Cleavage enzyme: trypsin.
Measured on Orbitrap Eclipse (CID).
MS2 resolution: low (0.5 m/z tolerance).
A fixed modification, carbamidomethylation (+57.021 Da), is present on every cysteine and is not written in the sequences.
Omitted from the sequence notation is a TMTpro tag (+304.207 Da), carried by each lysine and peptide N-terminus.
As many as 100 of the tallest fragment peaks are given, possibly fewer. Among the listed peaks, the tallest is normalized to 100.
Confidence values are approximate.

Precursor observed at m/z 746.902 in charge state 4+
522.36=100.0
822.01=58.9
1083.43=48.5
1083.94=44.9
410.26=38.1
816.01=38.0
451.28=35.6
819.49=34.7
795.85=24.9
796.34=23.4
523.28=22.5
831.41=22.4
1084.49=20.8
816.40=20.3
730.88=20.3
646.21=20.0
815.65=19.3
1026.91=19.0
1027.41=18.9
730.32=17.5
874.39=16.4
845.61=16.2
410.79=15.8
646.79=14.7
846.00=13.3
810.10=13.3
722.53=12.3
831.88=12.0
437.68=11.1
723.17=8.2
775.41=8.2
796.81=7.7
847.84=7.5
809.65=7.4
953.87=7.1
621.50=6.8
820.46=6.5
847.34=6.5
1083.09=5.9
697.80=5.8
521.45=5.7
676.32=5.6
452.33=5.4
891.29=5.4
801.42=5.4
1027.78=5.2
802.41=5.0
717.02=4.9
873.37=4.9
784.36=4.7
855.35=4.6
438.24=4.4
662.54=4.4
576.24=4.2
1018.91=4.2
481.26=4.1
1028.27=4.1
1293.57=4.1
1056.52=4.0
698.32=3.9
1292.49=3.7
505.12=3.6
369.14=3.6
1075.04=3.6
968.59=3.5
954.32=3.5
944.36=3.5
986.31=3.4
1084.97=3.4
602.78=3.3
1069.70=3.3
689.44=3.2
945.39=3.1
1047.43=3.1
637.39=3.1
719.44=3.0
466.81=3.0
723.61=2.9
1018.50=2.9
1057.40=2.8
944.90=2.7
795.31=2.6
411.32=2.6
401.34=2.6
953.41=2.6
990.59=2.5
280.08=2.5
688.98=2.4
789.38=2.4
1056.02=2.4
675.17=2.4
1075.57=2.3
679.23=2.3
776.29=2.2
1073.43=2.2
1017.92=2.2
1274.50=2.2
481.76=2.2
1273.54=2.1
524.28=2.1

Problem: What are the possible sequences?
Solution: NAADVVSDQSWLADEFIPTVAK
ID confidence: firm, 99%

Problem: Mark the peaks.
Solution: [(451.28, "y_1"), (522.36, "y_2"), (621.50, "y_3"), (722.53, "y_4"), (819.49, "y_5"), (410.26, "y_5²⁺"), (676.32, "b_4"), (775.41, "b_5"), (874.39, "b_6"), (437.68, "b_6²⁺"), (795.85, "b_12²⁺"), (831.41, "b_13²⁺"), (1026.91, "b_16²⁺"), (1083.43, "b_17²⁺"), (730.32, "b_11-H2O²⁺"), (452.33, "y_1 M+1"), (523.28, "y_2 M+1"), (776.29, "b_5 M+1"), (820.46, "y_5 M+1")]

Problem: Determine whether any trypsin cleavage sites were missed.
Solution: No site was missed.

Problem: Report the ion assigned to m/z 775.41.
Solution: The peak at m/z 775.41 is the ion b_5, which here means the first 5 residues (NAADV), charge 1+.